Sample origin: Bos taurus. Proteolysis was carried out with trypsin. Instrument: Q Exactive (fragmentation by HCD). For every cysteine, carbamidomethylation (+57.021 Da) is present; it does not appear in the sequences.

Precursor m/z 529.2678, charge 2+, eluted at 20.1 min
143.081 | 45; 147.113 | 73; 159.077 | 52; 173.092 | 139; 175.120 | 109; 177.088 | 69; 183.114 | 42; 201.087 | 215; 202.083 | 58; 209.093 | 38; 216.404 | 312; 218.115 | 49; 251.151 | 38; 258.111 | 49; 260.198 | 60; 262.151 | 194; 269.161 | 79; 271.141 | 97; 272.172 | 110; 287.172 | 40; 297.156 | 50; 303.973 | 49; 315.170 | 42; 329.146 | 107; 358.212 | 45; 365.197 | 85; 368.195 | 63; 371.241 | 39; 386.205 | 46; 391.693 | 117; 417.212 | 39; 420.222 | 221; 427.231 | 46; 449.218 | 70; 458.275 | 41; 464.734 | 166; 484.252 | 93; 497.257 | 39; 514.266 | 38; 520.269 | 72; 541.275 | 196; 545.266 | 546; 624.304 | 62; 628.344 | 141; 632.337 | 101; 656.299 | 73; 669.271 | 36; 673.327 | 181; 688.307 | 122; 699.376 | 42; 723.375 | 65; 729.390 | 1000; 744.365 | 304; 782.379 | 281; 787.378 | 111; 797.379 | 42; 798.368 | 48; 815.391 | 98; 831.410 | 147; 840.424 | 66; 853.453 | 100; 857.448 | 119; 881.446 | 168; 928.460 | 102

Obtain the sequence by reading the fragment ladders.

The precursor is at m/z 529.2678, its charge is 2+, and its neutral mass is 1056.521 Da.

y fragments, read from the C-terminus, starting with one water and one proton (19.018):
y1 175.120: +156.102 = R
y2 272.172: +97.052 = P
y3 371.241: +99.069 = V
y4 458.275: +87.034 = S
y6 632.337: +174.062 = a gap consistent with S + S
y7 729.390: +97.053 = P
y8 857.448: +128.058 = Q
Subtract the last y ion from the whole peptide (MH+): 200.08 = a gap consistent with A + E

b ions read from the N-terminal end; the starting point is a proton (1.007):
b2 201.087: +200.080 = a gap consistent with A + E
b3 329.146: +128.059 = Q

These singly charged ions give only part of the sequence: (200.080 Da)QP(174.062 Da)SVPR.

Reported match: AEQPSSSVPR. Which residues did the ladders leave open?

AE weighs 200.080, for the gap of 200.080.
SS weighs 174.064, for the gap of 174.062.
The whole peptide comes to 1056.520 Da, against 1056.521 measured.

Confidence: 0.99
Marked peaks: y1 = 175.12; y2 = 272.17; y3 = 371.24; y4 = 458.28; y6 = 632.34; y7 = 729.39; y7^2+ = 365.20; y8 = 857.45; b2 = 201.09; b3 = 329.15; y8-17 = 840.42; y8-18^2+ = 420.22; a2 = 173.09